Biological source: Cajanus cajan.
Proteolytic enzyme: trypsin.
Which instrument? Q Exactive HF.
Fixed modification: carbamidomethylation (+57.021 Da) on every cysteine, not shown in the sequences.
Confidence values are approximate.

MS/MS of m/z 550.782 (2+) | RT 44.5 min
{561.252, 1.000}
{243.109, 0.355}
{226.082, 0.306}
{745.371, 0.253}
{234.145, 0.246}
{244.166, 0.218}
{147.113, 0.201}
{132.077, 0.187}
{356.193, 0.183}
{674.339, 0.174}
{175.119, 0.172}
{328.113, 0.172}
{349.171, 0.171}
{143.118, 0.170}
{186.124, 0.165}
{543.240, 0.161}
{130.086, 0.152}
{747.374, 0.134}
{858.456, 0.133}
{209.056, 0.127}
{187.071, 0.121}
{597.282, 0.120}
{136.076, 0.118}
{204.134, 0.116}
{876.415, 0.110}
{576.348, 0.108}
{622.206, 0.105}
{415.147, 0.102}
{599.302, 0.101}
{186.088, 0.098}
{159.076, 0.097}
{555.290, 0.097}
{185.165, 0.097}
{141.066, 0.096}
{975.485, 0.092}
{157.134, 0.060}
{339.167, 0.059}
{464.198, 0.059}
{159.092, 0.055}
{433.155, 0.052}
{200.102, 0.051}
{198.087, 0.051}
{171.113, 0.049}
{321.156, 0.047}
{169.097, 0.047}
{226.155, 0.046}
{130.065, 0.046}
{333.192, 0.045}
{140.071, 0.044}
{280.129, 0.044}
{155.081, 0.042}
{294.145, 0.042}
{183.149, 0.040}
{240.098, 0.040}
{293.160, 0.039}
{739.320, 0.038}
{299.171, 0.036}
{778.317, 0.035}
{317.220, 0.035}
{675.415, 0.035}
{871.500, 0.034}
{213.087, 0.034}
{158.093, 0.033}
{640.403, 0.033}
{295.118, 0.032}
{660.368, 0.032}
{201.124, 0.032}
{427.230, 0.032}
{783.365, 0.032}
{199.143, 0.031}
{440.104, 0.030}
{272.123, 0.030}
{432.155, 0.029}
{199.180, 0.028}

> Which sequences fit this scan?
NQLALPDDSK
Probability: 99%
Competing matches: nothing close

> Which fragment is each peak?
- y(1)-NH3, 130.086
- y(1), 147.113
- PD internal, 213.087
- b(2)-NH3, 226.082
- y(2), 234.145
- b(2), 243.109
- y(5)-H2O 2+, 272.123
- PDD internal, 328.113
- b(3)-NH3, 339.167
- y(3), 349.171
- b(3), 356.193
- PDDS internal, 415.147
- b(4), 427.230
- y(4), 464.198
- y(5)-H2O, 543.240
- y(5), 561.252
- y(6), 674.339
- y(7), 745.371
- y(8), 858.456

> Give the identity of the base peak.
The annotation at m/z 561.252 is y(5), which stands for the last 5 residues (PDDSK), charge 1+.

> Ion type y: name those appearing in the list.
y1, y2, y3, y4, y5, y6, y7 and y8.

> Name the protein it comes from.
Acyl carrier protein (KK1_007091, A0A151U536), residues 86 to 95.